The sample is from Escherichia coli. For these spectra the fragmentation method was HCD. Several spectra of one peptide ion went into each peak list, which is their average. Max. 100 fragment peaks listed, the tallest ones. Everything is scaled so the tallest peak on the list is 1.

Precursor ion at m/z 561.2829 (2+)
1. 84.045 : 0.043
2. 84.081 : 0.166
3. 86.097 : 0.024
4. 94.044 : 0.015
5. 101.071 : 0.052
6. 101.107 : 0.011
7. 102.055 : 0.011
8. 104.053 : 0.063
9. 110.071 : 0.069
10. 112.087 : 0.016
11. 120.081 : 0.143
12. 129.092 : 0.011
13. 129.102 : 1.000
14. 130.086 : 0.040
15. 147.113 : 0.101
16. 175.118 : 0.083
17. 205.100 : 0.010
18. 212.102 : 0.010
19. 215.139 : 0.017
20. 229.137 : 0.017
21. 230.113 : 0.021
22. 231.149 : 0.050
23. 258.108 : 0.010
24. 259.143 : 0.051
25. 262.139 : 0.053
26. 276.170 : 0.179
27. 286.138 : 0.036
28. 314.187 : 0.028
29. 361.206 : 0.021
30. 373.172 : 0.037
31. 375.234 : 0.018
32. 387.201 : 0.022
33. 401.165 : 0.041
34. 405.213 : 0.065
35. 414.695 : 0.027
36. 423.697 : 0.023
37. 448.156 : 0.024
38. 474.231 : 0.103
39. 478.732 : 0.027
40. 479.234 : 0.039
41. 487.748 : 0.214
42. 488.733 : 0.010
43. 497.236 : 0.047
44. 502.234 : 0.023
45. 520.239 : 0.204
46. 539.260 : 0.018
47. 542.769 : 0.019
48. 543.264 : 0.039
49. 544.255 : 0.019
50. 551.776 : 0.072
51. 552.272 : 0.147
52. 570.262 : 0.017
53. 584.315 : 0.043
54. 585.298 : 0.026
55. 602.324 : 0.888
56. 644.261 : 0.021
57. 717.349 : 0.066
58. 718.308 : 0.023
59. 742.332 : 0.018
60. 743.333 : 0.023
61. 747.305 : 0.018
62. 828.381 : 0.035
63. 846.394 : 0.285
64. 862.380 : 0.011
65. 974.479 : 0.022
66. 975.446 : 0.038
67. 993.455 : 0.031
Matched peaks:
84.045 imm E-H2O
84.081 imm K-NH3
101.107 imm K
102.055 imm E
112.087 imm R-NH3
120.081 imm F
129.102 y1-H2O
130.086 y1-NH3
147.113 y1
259.143 b2-NH3
262.139 y2
276.170 b2
373.172 KED internal
387.201 b6(2+)
405.213 b3
414.695 y7-H2O(2+)
423.697 y7(2+)
487.748 y8(2+)
502.234 b4-H2O
520.239 b4
552.272 prec-H2O(2+)
584.315 y5-H2O
585.298 y5-NH3
602.324 y5
717.349 y6
828.381 y7-H2O
846.394 y7
975.446 b8
First choice: FKEDPRSDK
Est. probability: 99%
Formula: C48H76N14O17
Explained intensity: 77%
Bond coverage: 7 of 8
Source protein: Aromatic-amino-acid aminotransferase (tyrB, P04693)
Residues: 20-28
Organism: Escherichia coli
Order not shown by the fragments: P5-R6